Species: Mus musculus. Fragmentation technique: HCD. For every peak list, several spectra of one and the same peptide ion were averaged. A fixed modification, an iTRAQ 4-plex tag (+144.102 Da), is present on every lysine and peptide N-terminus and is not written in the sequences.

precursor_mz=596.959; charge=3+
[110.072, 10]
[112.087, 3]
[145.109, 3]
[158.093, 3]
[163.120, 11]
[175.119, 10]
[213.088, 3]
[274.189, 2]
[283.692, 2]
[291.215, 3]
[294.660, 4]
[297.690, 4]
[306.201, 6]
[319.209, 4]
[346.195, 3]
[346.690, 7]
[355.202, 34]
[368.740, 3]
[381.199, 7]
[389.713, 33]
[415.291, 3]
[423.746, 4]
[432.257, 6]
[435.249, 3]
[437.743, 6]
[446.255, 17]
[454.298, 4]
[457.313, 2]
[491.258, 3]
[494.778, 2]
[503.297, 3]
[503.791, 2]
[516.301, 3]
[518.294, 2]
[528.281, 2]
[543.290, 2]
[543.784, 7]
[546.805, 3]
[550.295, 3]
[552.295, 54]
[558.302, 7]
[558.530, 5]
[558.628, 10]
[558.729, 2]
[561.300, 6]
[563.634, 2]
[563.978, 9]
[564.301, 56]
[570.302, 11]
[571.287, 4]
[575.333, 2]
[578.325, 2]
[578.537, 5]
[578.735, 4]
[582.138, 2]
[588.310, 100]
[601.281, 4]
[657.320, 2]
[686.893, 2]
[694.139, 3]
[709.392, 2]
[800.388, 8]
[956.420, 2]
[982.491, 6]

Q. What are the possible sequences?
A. RRHDS(+79.97)LPDPGTASR (very strong, 99%)

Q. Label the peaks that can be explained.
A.
110.072 H immonium
112.087 R-NH3 immonium
145.109 intact tag
158.093 y1-NH3
175.119 y1
213.088 int PD
294.660 y6^2
297.690 b3^2
346.195 b4-H2O^2
346.690 b4-NH3^2
355.202 b4^2
389.713 b5-H3PO4^2
446.255 b6-H3PO4^2
457.313 b2
491.258 y5
494.778 b7-H3PO4^2
552.295 b8-H3PO4^2
564.301 precursor-H3PO4^3
570.302 y6-H2O
571.287 y6-NH3
588.310 y6
601.281 b8^2
709.392 b4
800.388 y8
982.491 y10-H3PO4

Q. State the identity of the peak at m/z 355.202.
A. The peak at m/z 355.202 is the ion b4^2, which here means the first 4 residues (RRHD), charge 2+.